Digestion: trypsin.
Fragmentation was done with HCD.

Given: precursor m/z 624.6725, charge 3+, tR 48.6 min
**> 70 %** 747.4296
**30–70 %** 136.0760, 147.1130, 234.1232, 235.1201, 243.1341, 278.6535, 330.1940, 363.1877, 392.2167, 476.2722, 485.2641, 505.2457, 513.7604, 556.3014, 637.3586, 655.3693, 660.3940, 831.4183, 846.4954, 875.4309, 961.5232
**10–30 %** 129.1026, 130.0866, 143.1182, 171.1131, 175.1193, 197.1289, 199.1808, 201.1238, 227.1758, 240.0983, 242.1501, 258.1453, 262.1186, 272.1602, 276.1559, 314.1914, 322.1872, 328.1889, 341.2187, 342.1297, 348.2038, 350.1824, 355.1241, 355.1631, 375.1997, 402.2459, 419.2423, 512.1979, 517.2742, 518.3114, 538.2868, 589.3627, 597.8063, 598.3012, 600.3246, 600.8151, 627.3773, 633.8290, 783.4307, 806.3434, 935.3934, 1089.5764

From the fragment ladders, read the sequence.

With a charge of 3+, the precursor at m/z 624.6725 amounts to 1870.996 Da as a neutral molecule.

y series, read from the C-terminus, starting from water plus a proton (19.018):
y1 147.1130: +128.0952 = K
y2 276.1559: +129.0429 = E
y3 363.1877: +87.0318 = S
y4 476.2722: +113.0845 = L/I
y5 589.3627: +113.0905 = L/I
y6 660.3940: +71.0313 = A
y7 747.4296: +87.0356 = S
y8 846.4954: +99.0658 = V
y9 961.5232: +115.0278 = D
y10 1089.5764: +128.0532 = Q
From the last y ion to the whole peptide (MH+): 782.43 = a gap (residues unknown)

For the b series, read from the N-terminus and start from a proton (1.007):
b2 235.1201: +234.1128 = maybe A + Y, or F + S, or H + P; order not shown
b3 348.2038: +113.0837 = L/I
b4 485.2641: +137.0603 = H
b5 556.3014: +71.0373 = A
b6 655.3693: +99.0679 = V
b7 783.4307: +128.0614 = Q

Together the steps give <234.1128>LHAVQQDVSALLSEK, with each open stretch written as its mass. I and L are not distinguished.

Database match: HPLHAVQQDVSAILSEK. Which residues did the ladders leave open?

- HP: calculated 234.112, observed 234.1128
Total: 1870.990 Da calculated, 1870.996 Da from the precursor.

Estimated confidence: 99%
Labelled peaks: 747.43 y7; 363.19 y3; 513.76 b9++; 655.37 b6; 476.27 y4; 556.30 b5; 278.65 b5++; 243.13 b4++; 330.19 b3-H2O; 392.22 b7++; 961.52 y9; 485.26 b4; 846.50 y8; 147.11 y1; 505.25 b9-NH3++; 637.36 b6-H2O; 660.39 y6; 235.12 b2; 1089.58 y10; 589.36 y5; 348.20 b3; 171.11 int. AV; 258.15 y2-H2O; 199.18 int. IL-CO; 129.10 y1-H2O; 419.24 int. PLHA; 783.43 b7; 328.19 b6++; 518.31 int. PLHAV; 227.18 int. IL; 538.29 b5-H2O; 201.12 int. LS; 143.12 int. AV-CO; 130.09 y1-NH3; 627.38 a6; 322.19 y6-NH3++; 598.30 b11-NH3++; 272.16 int. SAI; 600.82 y11-NH3++; 597.81 b11-H2O++; 276.16 y2